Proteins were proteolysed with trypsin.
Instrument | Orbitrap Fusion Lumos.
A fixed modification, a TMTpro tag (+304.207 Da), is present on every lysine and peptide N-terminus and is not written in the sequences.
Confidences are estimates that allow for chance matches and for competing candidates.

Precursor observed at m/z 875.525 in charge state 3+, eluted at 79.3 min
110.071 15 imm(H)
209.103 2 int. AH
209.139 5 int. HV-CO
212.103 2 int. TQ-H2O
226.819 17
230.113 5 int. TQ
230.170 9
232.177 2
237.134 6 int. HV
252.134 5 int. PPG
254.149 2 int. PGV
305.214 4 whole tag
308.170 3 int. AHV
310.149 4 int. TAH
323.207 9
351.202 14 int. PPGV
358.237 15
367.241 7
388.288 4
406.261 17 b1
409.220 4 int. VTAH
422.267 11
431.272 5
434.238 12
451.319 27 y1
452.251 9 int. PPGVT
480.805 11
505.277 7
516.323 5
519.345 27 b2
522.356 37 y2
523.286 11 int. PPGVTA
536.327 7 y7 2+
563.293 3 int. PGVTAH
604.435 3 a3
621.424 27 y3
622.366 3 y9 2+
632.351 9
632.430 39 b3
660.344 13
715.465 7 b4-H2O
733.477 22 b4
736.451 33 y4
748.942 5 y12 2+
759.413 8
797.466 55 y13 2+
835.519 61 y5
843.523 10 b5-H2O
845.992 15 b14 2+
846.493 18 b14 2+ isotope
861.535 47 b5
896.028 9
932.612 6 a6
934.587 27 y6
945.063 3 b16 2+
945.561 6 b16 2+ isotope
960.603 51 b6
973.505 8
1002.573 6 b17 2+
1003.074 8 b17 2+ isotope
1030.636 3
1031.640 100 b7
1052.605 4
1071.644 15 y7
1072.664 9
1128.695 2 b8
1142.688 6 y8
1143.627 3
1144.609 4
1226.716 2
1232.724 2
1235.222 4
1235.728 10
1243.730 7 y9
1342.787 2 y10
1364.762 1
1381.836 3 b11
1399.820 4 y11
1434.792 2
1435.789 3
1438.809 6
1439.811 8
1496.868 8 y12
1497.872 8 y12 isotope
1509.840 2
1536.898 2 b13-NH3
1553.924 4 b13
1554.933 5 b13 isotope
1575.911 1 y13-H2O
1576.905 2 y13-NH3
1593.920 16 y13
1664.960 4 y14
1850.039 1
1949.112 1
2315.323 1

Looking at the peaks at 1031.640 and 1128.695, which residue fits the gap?
A residue mass of 97.053, that of proline (P), matches the observed gap of 97.055.

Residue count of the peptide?
It contains 20 residues.

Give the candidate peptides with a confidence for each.
TLLTQVAPPGVTAHVVDVAK - 99%

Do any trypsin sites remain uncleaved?
No missed cleavages.

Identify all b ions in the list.
b1, b2, b3, b4, b5, b6, b7, b8, b11, b13, b14, b16 and b17.